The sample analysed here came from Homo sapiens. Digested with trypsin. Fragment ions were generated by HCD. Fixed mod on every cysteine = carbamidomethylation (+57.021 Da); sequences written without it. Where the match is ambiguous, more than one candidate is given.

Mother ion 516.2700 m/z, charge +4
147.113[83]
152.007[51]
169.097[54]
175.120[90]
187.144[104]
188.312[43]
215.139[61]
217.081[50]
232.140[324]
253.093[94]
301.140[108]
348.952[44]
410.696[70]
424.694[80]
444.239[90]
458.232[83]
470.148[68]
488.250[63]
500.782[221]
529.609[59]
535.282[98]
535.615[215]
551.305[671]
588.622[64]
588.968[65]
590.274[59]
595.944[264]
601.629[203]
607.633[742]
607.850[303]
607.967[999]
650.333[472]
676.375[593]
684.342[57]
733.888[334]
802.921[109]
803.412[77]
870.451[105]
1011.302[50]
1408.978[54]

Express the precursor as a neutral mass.
The value is 2061.051 Da, the product of (m/z − 1.00728) and 4.

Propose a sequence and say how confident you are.
IKGCHDHLTLSVSRPEGR 0.99

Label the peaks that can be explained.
[(175.120, "y1"), (187.144, "int. LT-CO"), (215.139, "int. LT"), (232.140, "y2"), (253.093, "int. HD"), (424.694, "b7^2+"), (444.239, "y8^2+"), (458.232, "y4"), (470.148, "int. GCHD"), (500.782, "y9^2+"), (535.282, "y14^3+"), (535.615, "b14^3+"), (551.305, "y10^2+"), (588.622, "y15^3+"), (607.633, "y16^3+"), (607.850, "y11^2+"), (607.967, "y16^3+ iso1"), (650.333, "y17^3+"), (676.375, "y12^2+"), (684.342, "y6-NH3"), (733.888, "y13^2+"), (802.921, "b14^2+"), (870.451, "y8-NH3")]

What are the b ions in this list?
b7 and b14.

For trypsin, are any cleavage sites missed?
The missed-cleavage count is 1, with no cut after K2.

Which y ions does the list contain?
y1, y2, y4, y8, y9, y10, y11, y12, y13, y14, y15, y16 and y17.